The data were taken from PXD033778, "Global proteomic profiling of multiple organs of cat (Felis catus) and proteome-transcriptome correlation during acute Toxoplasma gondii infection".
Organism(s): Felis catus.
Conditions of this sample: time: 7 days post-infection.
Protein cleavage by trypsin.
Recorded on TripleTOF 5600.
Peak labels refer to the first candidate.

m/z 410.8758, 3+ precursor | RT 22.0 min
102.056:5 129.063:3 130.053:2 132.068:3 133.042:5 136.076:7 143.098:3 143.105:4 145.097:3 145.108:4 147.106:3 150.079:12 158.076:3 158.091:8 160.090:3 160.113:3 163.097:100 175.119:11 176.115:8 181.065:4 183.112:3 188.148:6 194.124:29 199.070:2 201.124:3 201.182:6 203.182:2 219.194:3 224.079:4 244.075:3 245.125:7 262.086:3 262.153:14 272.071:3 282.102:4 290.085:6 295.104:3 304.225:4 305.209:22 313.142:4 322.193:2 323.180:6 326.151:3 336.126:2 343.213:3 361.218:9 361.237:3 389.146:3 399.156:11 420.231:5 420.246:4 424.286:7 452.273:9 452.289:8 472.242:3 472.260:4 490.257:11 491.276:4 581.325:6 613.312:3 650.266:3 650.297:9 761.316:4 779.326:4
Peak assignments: 175.119 [y1], 262.153 [y2], 361.218 [y3], 490.257 [y4], 650.297 [y5], 779.326 [y6], 452.273 [b1], 581.325 [b2], 158.091 [y1-17], 245.125 [y2-17], 343.213 [y3-18], 472.260 [y4-18], 761.316 [y6-18], 424.286 [a1], 389.146 [internal-C[Carbamidomethyl]EV], 102.056 [E immonium], 133.042 [C(cam) immonium], 305.209 [whole tag]
What it could be: {"[iTRAQ8plex]-FEC[Carbamidomethyl]EVSR": "99%"}
Modifications: an iTRAQ 8-plex tag on the N-terminus and carbamidomethylation on C3
Elemental formula: C45[13C]7H83N14[15N]O17S
Monoisotopic mass: 1229.6017 Da
Matched intensity: 31%
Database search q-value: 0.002
Protein: Titin (TTN, A0ABI8A553)
Residues: 14002-14008
Neutral mass: 1229.606 Da
Residues whose order the peaks leave open: none